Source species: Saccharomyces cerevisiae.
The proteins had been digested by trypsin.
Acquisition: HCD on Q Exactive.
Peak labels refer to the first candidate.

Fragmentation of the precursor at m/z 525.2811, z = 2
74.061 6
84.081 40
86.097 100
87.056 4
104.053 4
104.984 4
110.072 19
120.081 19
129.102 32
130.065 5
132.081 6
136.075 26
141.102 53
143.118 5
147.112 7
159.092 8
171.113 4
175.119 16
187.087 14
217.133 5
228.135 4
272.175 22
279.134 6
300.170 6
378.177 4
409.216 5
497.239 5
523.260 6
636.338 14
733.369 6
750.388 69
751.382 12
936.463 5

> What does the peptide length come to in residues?
8 amino acid residues.

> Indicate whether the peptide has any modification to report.
None.

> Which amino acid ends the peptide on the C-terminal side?
Arginine (R)

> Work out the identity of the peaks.
175.119 = y1 +R | 409.216 = y3 +AY | 523.260 = y4 +N | 636.338 = y5 +L | 750.388 = y6 +N | 936.463 = y7 +W | 300.170 = b2 +LW | 733.369 = y6-17 | 272.175 = a2 | 228.135 = int(NL) | 86.097 = immonium L/I | 87.056 = immonium N | 136.075 = immonium Y | 159.092 = immonium W

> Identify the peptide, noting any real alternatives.
1) LWNLNAYR: 99%

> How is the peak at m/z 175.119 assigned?
m/z 175.119 is assigned as y1, that is, the last residue (R), charge 1+.

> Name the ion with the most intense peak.
m/z 86.097, ion immonium L/I, the immonium ion of leucine or isoleucine.